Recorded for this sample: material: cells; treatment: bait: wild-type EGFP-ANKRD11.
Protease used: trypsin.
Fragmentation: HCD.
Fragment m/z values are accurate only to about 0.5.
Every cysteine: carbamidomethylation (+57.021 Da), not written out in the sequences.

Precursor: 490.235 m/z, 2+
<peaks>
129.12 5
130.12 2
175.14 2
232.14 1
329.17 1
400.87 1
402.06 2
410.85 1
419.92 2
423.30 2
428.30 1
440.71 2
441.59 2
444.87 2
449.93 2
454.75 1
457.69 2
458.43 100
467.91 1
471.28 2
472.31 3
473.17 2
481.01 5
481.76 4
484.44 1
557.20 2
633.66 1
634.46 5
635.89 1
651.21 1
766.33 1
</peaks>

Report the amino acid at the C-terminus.
Arginine, written R.

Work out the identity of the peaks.
ion	m/z
y5-NH3	634.46

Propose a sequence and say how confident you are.
1. GRDVETM[Oxidation]R, 90%